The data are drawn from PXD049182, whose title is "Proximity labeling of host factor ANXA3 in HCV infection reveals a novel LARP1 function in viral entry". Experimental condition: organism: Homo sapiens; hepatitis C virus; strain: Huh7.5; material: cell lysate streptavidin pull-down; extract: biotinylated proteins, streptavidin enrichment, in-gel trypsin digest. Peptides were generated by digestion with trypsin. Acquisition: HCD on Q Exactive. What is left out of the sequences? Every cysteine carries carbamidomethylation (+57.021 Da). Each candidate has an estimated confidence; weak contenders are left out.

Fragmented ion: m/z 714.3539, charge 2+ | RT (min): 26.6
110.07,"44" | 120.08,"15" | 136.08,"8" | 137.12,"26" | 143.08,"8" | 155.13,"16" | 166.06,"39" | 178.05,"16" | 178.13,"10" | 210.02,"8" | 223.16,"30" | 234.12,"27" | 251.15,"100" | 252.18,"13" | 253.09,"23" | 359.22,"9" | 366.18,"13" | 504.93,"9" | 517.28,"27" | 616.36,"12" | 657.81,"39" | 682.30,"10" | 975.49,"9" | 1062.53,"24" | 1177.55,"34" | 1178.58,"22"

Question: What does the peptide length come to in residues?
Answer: It has 14 residues.

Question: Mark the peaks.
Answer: y1 at 155.13, y3 at 359.22, y5 at 517.28, y6 at 616.36, y10 at 975.49, y11 at 1062.53, y12 at 1177.55, y13++ at 657.81, b2 at 251.15, b3 at 366.18, y1-H2O at 137.12, a2 at 223.16, HD internal at 253.09, Imm-H at 110.07, Imm-F at 120.08

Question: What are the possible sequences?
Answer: LHDSSGSQVGTGFK[Label:13C(6)15N(2)] - 0.99

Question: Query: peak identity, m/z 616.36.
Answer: Peak at m/z 616.36, assigned y6: the last 6 residues (VGTGFK), charge 1+.